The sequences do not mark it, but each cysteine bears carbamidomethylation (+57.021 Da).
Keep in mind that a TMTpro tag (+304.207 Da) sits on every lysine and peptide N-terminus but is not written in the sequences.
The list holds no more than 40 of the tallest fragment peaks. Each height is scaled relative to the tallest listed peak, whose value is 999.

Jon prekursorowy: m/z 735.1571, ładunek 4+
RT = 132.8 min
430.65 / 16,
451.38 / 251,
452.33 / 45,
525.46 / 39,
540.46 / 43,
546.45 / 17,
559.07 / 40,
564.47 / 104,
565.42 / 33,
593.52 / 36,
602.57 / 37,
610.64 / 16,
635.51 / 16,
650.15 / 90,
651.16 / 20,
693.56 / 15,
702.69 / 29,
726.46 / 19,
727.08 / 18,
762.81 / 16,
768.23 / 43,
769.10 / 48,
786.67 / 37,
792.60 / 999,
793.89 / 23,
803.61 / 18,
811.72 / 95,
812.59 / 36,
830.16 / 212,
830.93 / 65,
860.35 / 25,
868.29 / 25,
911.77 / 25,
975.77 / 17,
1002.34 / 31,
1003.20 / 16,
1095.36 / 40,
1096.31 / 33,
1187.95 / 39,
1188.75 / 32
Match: QISNLQQSISDAEQRGENALK (prob. 99%)
Monoisotopic mass: 2936.5813 Da
Precursor mass error: +6.1 ppm
Share of listed intensity explained: 34%
Bonds covered: 8 of 20
Protein: Keratin, type II cytoskeletal 1 (KRT1, P04264)
Neutral mass: 2936.599 Da
Order not fixed by the main ion series: Q1-Q7, D11-R15, G16-E17, N18-A19
Matched peaks:
m/z 451.38: y(1)
m/z 452.33: y(1) 13C
m/z 564.47: y(2)
m/z 565.42: y(2) 13C
m/z 702.69: b(10)^2+
m/z 768.23: y(11)^2+
m/z 811.72: y(12)^2+
m/z 830.16: y(20)-H2O^3+ or y(20)-NH3^3+
m/z 868.29: y(13)^2+
m/z 911.77: y(14)^2+
m/z 1002.34: b(15)^2+
m/z 1095.36: b(17)^2+

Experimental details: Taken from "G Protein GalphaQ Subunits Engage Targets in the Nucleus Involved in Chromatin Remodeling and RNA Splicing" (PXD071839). Source organism: Homo sapiens. Conditions of this sample: strain: HEK293A; material: cells; extract: streptavidin pulldown of biotinylated proteins; multiplexed conditions: Galphaq(Q209L)-TurboID, Galphaq(wild type)-TurboID, TurboID-CaaX control. Digest: trypsin. Which instrument and fragmentation? Orbitrap Fusion and CID. Expect fragment mass errors of up to 0.5 m/z.